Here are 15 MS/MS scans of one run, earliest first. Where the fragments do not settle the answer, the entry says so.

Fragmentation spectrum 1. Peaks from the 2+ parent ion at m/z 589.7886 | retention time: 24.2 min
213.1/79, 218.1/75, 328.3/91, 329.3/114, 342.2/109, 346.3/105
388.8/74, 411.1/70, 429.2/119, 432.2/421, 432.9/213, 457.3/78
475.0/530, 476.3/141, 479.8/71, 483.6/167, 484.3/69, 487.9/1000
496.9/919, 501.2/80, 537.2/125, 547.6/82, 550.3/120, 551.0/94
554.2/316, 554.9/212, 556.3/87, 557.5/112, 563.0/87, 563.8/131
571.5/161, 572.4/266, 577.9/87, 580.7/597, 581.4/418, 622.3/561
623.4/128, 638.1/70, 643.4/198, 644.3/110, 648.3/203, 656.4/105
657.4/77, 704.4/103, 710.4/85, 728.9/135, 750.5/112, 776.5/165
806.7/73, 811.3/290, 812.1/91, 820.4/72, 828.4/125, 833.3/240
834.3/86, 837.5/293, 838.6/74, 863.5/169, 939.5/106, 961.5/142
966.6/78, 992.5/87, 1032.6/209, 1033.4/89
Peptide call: (+26.02)-ADESKFEQAK - tentative, 45%; none of these - tentative, 55%
Fragment ions:
parent-H2O++	580.7
y5+	622.3
y8-H2O++ or y4+	475.0
y7+	837.5
b7+	833.3
b9+	1032.6
b8+	961.5
y5+ 13C	623.4
b4+	429.2
y3-NH3+	329.3
b5+	557.5
y6+	750.5
b3+	342.2
y3+	346.3
b6+	704.4
y3-H2O+	328.3
b7+ 13C	834.3
b2+	213.1
y8+	966.6
y4-H2O+	457.3
y2+	218.1
y7+ 13C	838.6
y7-NH3+	820.4
b4-H2O+	411.1

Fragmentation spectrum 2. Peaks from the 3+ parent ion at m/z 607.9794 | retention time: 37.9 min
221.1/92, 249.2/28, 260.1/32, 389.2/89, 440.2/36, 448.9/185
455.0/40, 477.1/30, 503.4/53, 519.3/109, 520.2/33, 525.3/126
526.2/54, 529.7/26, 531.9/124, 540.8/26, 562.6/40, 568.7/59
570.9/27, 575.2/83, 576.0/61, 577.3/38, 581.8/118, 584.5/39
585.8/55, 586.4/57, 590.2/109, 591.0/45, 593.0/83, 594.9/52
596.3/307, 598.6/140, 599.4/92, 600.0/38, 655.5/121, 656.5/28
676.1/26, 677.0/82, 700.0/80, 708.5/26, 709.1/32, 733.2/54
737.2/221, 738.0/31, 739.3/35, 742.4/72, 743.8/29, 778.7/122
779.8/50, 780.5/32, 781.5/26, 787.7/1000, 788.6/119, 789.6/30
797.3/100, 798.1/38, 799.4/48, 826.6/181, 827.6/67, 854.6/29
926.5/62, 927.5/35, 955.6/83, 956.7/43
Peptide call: TFTGPH(+57.02)GGGGPGSGPVGVVK - fair, 65%; none of these - speculative, 35%
Fragment ions:
y18++	787.7
y17++	737.2
y10++	448.9
y6+	598.6
y13-H2O++ or y18+++	525.3
b12-H2O++	531.9
y18-H2O++	778.7
y7+	655.5
a2+	221.1
b4-H2O+	389.2
y8+	742.4
b10+	926.5
y9+	799.4
b13++	584.5
b10+ 13C	927.5
y7+ 13C	656.5
b2+	249.2
b12++	540.8
y16++	708.5

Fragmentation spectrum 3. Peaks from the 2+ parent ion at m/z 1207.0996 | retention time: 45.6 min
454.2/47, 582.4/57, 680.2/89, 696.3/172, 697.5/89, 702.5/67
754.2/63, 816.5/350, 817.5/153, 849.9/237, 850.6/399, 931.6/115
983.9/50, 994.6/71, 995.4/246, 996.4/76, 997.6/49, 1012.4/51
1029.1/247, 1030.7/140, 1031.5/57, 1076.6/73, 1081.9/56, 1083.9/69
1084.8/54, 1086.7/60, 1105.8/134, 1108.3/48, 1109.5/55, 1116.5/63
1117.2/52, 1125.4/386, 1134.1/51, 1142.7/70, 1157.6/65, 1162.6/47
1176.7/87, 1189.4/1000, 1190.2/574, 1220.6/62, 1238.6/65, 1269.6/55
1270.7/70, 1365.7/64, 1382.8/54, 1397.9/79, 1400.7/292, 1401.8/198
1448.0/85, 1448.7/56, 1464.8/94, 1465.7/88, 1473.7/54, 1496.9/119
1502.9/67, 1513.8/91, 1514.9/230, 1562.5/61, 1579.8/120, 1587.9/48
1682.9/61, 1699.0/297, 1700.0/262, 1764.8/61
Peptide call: QVENQDGQINQQVDNAKENIK selected as M+1 - tentative, 55%; QVENQDGQINQ(+0.98)QVDNAKENIK - speculative, 10%; QVENQDGQIN(+0.98)QQVDNAKENIK - speculative, 5%; QVENQDGQ(+0.98)INQQVDNAKENIK - speculative, 5%; none of these - speculative, 25%
Either deamidation, or the instrument picked a heavier isotope.
Fragment ions, taking the likeliest candidate:
y7+	816.5
y15+	1699.0
y12+	1400.7
y15+ 13C	1700.0
b9-NH3+	995.4
y15++	849.9
y12+ 13C	1401.8
b6-H2O+	696.3
y7+ 13C	817.5
y9+	1030.7
b14-NH3+	1579.8
y13-NH3+	1496.9
y8+	931.6
b13-NH3+	1464.8
y13+	1513.8
b13-NH3+ 13C	1465.7
b9-NH3+ 13C	996.4
b9-H2O+	994.6
y20++	1142.7
y6+	702.5
b12-NH3+	1365.7
b7-NH3+	754.2
b16-NH3+	1764.8
b5-NH3+	582.4
y9+ 13C	1031.5
b10-NH3+	1109.5
y11-NH3+	1269.6
b9+	1012.4
b4-NH3+	454.2

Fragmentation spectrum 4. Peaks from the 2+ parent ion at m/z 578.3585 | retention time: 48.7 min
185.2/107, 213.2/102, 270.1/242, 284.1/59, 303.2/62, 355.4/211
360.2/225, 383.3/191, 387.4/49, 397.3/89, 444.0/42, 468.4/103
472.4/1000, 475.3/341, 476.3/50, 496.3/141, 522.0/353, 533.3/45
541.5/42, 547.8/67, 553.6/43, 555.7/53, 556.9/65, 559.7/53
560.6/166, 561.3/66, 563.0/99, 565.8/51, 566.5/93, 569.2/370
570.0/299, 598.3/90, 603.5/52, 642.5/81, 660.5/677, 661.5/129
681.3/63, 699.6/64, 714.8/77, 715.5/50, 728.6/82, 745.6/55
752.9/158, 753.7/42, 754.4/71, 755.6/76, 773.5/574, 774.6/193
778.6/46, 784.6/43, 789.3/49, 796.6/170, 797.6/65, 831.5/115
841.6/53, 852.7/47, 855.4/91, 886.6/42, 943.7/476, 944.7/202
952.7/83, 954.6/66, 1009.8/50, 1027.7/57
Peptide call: IVGLIGKN(+0.98)GVGK - firm, 99%
PTMs: deamidation on N8 | Elemental formula: C52H94N14O15 | Precursor mass error: +0.1 ppm | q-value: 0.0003
Fragment ions:
y10++	472.4
y7+	660.5
y8+	773.5
y10+	943.7
parent-H2O++	569.2
y11++	522.0
y5+	475.3
b3+	270.1
y4+	360.2
a4+	355.4
y10+ 13C	944.7
y8+ 13C	774.6
b4+	383.3
b8+	796.6
b5+	496.3
y7+ 13C	661.5
a2+	185.2
a5+	468.4
b2+	213.2
b10+	952.7
b8+ 13C	797.6
y3+	303.2
y6+	603.5
y5+ 13C	476.3
y8++	387.4
b8-H2O+	778.6
y9+	886.6
y9++	444.0

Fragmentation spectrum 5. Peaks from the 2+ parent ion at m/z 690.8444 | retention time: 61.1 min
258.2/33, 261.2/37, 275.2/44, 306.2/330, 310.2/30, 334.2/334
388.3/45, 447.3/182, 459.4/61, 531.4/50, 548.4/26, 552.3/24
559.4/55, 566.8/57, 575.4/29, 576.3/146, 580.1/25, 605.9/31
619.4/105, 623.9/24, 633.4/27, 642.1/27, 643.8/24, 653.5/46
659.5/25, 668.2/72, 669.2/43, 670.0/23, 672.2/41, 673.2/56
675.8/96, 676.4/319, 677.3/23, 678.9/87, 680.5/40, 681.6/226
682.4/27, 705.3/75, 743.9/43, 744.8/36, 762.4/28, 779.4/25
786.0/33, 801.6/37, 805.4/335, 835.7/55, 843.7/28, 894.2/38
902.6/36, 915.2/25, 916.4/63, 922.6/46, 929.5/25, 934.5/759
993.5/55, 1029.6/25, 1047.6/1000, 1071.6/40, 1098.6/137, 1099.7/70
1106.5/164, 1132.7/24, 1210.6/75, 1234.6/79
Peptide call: (+57.02)-LYIEEGC(+57.02)AIQK - good, 85%; none of these - speculative, 15%
PTMs: carbamidomethylation on the N-terminus and carbamidomethylation on C7 | Elemental formula: C60H97N15O20S | Precursor mass error: -0.9 ppm | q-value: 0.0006
Fragment ions:
y9+	1047.6
y8+	934.5
y7+	805.4
b2+	334.2
a2+	306.2
y6+	676.4
parent-H2O++	681.6
b3+	447.3
b9+	1106.5
b4+	576.3
y5+	619.4
b10+	1234.6
b5+	705.3
y10+	1210.6
y8-H2O+	916.4
y4+	459.4
b8+	993.5
y3+	388.3
y2+	275.2
y2-NH3+	258.2
y10++	605.9
y5++	310.2
b6+	762.4
a4+	548.4
y9-H2O+	1029.6
y6+ 13C	677.3

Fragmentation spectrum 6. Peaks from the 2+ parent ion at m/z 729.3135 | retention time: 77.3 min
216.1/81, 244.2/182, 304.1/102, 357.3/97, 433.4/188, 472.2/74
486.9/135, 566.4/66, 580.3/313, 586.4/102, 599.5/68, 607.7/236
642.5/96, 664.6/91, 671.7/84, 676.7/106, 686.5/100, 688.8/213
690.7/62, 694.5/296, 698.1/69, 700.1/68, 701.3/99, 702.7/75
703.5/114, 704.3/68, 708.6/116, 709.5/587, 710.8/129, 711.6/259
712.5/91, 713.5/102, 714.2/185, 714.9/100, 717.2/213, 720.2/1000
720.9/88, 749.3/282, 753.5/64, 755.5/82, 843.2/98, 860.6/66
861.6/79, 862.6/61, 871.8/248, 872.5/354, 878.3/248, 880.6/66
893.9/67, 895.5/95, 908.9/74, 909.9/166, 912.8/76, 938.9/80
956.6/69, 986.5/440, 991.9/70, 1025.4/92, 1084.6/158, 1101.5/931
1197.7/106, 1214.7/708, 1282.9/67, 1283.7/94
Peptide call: (+57.02)-DALDNYEFEER - fair, 65%; D(+57.02)ALDNYEFEER - speculative, 5%; none of these - speculative, 30%
The doubt is over which residue is modified.
Fragment ions, taking the likeliest candidate:
parent-H2O++	720.2
y8+	1101.5
y9+	1214.7
y5+	709.5
y7+	986.5
y6+	872.5
y4+	580.3
b6+	749.3
b7+	878.3
y3+	433.4
b2+	244.2
y2+	304.1
b5+	586.4
b3+	357.3
b10+	1283.7
b8+	1025.4
a2+	216.1
b4+	472.2

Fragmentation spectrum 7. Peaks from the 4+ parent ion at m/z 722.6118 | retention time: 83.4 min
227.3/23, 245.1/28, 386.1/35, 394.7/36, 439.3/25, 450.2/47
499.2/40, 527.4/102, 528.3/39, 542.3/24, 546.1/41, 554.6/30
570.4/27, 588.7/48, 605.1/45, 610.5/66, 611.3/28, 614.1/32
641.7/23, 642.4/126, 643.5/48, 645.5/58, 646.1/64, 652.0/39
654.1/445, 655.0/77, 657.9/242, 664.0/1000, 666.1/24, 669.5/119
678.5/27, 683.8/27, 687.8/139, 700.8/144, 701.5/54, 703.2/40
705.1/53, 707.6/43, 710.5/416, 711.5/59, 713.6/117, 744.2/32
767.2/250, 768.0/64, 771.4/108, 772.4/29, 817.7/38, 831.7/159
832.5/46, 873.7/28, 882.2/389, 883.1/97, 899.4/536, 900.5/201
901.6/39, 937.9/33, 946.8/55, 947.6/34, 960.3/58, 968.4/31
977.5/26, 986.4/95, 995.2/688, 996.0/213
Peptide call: (+57.02)-AREIDEQPETELLSEYHSFKPVGR - fair, 65%; ARE(+57.02)IDEQPETELLSEYHSFKPVGR - speculative, 5%; none of these - speculative, 30%
The doubt is over which residue is modified.
Fragment ions, taking the likeliest candidate:
y17+++	664.0
y17++	995.2
b7+ or b15++	899.4
y11++	654.1
y12++	710.5
y15++	882.2
y13++	767.2
y14++	831.7
b5+	642.4
b11-H2O++	669.5
b6+	771.4
b4+	527.4
b5+ 13C	643.5
b4+ 13C	528.3
b6+ 13C	772.4

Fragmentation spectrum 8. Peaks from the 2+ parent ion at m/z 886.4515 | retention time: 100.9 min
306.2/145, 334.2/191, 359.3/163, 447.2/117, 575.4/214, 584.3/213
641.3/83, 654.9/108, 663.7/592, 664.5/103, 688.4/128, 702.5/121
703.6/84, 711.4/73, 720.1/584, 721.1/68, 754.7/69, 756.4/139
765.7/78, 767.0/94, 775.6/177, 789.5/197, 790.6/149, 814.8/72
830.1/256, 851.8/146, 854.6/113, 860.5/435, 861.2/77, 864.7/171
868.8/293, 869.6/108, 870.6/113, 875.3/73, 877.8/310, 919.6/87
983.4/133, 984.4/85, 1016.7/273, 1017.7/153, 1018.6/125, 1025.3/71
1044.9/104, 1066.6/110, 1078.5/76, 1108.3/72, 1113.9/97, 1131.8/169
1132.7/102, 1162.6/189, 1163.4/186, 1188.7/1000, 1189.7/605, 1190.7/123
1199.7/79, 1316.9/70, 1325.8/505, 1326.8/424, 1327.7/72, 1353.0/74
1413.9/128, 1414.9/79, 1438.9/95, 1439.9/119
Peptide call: (+57.02)-FEIHGDNLTITDAIR - tentative, 60%; FE(+57.02)IHGDNLTITDAIR - speculative, 10%; none of these - speculative, 30%
The doubt is over which residue is modified.
Fragment ions, taking the likeliest candidate:
y11+	1188.7
y11+ 13C	1189.7
y12++	663.7
y13++	720.1
y12+	1325.8
y12+ 13C	1326.8
parent-H2O++	877.8
y9+	1016.7
y5+	575.4
b4+	584.3
y7+	789.5
b2+	334.2
y14-H2O++	775.6
y10+	1131.8
y3+	359.3
y9+ 13C	1017.7
a2+	306.2
b6+	756.4
y6+	688.4
b12+	1413.9
b3+	447.2
b9-H2O+	1066.6
y10+ 13C	1132.7
y13+	1438.9
b5+	641.3
b12+ 13C	1414.9

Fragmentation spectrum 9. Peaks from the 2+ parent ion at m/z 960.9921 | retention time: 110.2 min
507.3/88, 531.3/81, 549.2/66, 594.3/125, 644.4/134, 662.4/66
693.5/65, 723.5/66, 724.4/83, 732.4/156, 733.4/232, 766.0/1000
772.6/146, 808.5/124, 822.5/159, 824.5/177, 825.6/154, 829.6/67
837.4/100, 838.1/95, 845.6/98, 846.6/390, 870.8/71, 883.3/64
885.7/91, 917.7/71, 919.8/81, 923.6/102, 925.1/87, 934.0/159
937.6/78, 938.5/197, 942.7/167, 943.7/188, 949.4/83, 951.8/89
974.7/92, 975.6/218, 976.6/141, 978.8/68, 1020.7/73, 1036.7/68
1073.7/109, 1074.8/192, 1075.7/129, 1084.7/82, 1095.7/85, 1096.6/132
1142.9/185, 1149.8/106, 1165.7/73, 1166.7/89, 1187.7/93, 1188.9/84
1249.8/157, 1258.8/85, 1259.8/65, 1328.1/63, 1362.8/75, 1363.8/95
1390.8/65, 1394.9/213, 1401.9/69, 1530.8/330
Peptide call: YNIPQ(+0.98)GYQAIQLLQDR - fair, 80%; none of these - speculative, 20%
Fragment ions:
y13++	766.0
y13+	1530.8
y8-H2O+	938.5
y14++	822.5
y6+	772.6
y5+	644.4
b10+	1149.8
b7+	837.4
y7+	885.7
parent-H2O++	951.8
y9+	1084.7
y4+	531.3
a8+	937.6
a12+	1362.8
b9+	1036.7
b12+	1390.8

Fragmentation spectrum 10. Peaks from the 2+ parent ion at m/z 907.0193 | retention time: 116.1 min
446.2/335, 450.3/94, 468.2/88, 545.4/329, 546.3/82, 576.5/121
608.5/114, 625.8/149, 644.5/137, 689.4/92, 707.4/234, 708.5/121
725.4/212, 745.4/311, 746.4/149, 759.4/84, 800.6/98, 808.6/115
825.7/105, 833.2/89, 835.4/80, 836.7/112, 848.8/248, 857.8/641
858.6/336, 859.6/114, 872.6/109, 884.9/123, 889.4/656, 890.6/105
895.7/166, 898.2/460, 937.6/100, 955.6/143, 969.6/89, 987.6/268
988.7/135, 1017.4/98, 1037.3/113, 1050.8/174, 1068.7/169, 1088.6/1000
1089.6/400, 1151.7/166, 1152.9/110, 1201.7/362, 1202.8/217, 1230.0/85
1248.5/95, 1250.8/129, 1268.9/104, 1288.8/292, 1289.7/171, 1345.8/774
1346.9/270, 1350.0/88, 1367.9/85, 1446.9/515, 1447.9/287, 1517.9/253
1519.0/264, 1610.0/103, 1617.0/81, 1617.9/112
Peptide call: VPVATGSLTELTVVLEK(+57.02) - tentative, 40%; VPVATGSLTELTVVLE(+57.02)K - speculative, 35%; none of these - speculative, 25%
The doubt is over which residue is modified.
Fragment ions, taking the likeliest candidate:
y9+	1088.6
y12+	1345.8
y16++	857.8
y13+	1446.9
parent-H2O++	898.2
y9+ 13C	1089.6
y10+	1201.7
y7+	858.6
y3+	446.2
y4+	545.4
y6+	745.4
y11+	1288.8
y13+ 13C	1447.9
y12+ 13C	1346.9
y8+	987.6
y14+ 13C	1519.0
y14+	1517.9
b8-H2O+	707.4
y10+ 13C	1202.8
b8+	725.4
y11+ 13C	1289.7
b11+	1068.7
b12-H2O+	1151.7
y6+ 13C	746.4
b10+	955.6
y5+	644.5
y8+ 13C	988.7
b13-H2O+	1250.8
b8-H2O+ 13C	708.5
y7+ 13C	859.6
b12-H2O+ 13C	1152.9
b13+	1268.9
b16+	1610.0
b10-H2O+	937.6
b5-H2O+	450.3
b14+	1367.9
y14++	759.4
y4+ 13C	546.3
y15+	1617.0

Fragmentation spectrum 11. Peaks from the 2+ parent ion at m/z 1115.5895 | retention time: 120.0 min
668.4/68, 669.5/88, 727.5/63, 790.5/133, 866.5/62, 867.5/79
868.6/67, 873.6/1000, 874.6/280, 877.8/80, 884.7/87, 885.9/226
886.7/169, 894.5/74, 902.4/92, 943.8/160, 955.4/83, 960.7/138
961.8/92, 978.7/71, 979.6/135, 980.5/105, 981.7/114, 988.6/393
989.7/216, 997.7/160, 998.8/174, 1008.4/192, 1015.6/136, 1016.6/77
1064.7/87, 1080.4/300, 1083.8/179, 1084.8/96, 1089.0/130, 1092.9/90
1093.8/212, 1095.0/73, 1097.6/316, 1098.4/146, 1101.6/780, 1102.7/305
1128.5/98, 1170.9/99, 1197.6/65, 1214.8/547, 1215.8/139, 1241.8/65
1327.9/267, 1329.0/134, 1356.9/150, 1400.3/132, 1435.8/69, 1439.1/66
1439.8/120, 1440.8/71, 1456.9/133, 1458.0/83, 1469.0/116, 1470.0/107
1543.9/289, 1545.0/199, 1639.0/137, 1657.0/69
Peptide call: TIEDNLSELILDGNQIEGKK selected as M+1 - firm, 99%
PTMs: none | Elemental formula: C95H161N25O36 | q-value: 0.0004
Fragment ions:
y8+	873.6
y10+	1101.6
y11+	1214.8
y9+	988.6
y10+ 13C	1102.7
y14+	1543.9
y12+	1327.9
y9+ 13C	989.7
y14+ 13C	1545.0
y17++	943.8
b9-H2O+	997.7
y11+ 13C	1215.8
b9+	1015.6
y12+ 13C	1329.0
y13+	1456.9
b10+	1128.5
b8+	902.4
b6-NH3+	669.5
y19++	1064.7
y13+ 13C	1458.0
b9+ 13C	1016.6
y15+	1657.0
b6-H2O+	668.4
y11-NH3+	1197.6
b11+	1241.8

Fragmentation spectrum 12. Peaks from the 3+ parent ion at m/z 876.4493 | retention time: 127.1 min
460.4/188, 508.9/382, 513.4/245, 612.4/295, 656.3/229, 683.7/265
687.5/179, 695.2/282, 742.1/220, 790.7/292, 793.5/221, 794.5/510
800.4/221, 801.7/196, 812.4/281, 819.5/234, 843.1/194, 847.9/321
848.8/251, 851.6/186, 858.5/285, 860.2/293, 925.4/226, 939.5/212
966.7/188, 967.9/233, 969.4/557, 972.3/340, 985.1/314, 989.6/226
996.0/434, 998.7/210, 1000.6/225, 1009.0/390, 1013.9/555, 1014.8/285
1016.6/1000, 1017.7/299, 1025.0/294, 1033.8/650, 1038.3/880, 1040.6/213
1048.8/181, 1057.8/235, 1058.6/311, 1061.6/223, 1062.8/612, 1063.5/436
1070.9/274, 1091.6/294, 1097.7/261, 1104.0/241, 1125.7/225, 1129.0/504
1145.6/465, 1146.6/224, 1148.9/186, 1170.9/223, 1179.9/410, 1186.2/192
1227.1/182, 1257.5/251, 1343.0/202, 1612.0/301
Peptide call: (+57.02)-VLDGAVTVLDAQSGVEPQTETVWR - speculative, 35%; none of these - fair, 65%
Fragment ions:
y8+	1016.6
b20++	1033.8
b19++	969.4
y14++	794.5
y9+	1145.6
y22++	1179.9
y18++	1009.0
y8++	508.9
b16+	1612.0
y8+ 13C	1017.7
b6+	612.4
y12++	695.2
b8+	812.4
b14-H2O++	683.7
b5+	513.4
y9+ 13C	1146.6
y22-H2O++	1170.9
b15++	742.1
b10+	1040.6
y3+	460.4
b23++ or y23-H2O++	1227.1

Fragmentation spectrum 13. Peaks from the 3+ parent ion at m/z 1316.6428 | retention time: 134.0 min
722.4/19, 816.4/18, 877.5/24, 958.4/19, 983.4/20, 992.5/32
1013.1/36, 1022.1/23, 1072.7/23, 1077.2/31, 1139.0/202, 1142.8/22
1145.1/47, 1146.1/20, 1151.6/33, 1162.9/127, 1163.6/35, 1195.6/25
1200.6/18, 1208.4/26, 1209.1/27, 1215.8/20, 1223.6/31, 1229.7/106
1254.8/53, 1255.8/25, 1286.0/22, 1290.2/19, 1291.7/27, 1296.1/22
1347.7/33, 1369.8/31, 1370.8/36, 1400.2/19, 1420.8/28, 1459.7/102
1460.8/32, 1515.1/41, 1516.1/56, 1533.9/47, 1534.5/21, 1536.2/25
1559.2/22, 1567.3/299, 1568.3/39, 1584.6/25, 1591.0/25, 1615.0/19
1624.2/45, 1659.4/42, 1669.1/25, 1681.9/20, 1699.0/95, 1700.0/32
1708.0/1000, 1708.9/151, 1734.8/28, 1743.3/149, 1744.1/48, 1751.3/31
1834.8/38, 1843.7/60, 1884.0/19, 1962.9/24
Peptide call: VYSIAPAISQTTNYIHQHQ(+0.98)FDYDYVDSTIQSLTK - tentative, 40%; VYSIAPAISQTTN(+0.98)YIHQHQFDYDYVDSTIQSLTK - speculative, 30%; VYSIAPAISQTTNYIHQ(+0.98)HQFDYDYVDSTIQSLTK - speculative, 20%; none of these - speculative, 10%
The doubt is over which residue is modified.
Fragment ions, taking the likeliest candidate:
y29++	1708.0
y26++	1567.3
y29+++	1139.0
y30++	1743.3
y30+++	1162.9
y32+++	1229.7
y24++	1459.7
y29-H2O++	1699.0
y32++	1843.7
y11+	1254.8
y28++	1659.4
b18++	1013.1
y19++	1163.6
b23++	1347.7
y9+	992.5
y12+	1369.8
b26++	1536.2
y11+ 13C	1255.8
y8+	877.5

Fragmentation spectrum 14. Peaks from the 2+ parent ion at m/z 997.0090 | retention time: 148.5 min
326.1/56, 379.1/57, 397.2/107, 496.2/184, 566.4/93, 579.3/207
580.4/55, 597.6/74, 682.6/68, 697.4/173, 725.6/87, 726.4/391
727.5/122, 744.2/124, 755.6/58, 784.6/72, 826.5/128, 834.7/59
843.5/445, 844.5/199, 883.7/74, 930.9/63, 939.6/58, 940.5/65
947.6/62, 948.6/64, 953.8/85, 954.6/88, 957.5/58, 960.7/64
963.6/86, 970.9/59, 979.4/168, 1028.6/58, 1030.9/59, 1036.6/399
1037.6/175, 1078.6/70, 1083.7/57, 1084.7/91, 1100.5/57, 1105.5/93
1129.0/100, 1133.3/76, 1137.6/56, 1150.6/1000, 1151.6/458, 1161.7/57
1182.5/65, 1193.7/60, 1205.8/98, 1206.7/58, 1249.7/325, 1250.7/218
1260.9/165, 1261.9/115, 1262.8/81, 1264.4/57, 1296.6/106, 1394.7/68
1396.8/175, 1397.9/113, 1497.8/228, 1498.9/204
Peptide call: (+26.02)-EGIAVTFVNPIEMDYIR - good, 85%; none of these - speculative, 15%
PTMs: an acetaldehyde adduct on the N-terminus | Precursor mass error: +0.4 ppm | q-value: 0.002
Fragment ions:
y9+	1150.6
y9+ 13C	1151.6
b8+	843.5
y8+	1036.6
b7-H2O+	726.4
y10+	1249.7
y12+	1497.8
y10+ 13C	1250.7
b6-H2O+	579.3
y12+ 13C	1498.9
b8+ 13C	844.5
b5+	496.2
y11+	1396.8
y5+	697.4
y6+	826.5
b7+	744.2
b7-H2O+ 13C	727.5
y11+ 13C	1397.9
b4+	397.2
b12+	1296.6
y4+	566.4
b6+	597.6
b9-NH3+	940.5
y14++	834.7
b9+	957.5
b4-H2O+	379.1
b3+	326.1
b6-H2O+ 13C	580.4

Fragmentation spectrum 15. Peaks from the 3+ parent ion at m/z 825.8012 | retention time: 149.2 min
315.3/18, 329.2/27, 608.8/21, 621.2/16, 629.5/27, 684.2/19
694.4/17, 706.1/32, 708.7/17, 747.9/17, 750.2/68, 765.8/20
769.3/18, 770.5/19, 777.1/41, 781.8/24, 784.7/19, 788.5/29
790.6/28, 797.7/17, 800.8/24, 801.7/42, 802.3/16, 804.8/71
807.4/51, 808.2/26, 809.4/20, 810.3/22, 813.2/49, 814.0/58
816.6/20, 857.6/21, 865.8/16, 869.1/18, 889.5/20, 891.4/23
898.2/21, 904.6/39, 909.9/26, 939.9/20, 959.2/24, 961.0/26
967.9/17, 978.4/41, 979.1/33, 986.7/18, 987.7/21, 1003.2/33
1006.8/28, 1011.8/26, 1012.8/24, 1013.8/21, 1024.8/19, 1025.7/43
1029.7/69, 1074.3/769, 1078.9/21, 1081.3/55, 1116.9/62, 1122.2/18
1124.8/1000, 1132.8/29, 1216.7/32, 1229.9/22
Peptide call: (+57.02)-AVTPELAEQLHSIFLEVIIAPK - fair, 65%; none of these - speculative, 35%
Fragment ions:
y20++	1124.8
y19++	1074.3
y9+	1029.7
b19++	1081.3
y18++	1025.7
y16++	904.6
b3+	329.2
y17++	961.0
y11+	1229.9

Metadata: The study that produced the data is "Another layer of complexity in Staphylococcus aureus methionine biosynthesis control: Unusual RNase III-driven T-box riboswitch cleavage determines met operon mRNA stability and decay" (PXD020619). Material from Staphylococcus aureus subsp. aureus str. Newman was analysed. Digested with trypsin. Acquired with CID fragmentation. Fragments were measured at unit resolution, so match them within 0.5 m/z.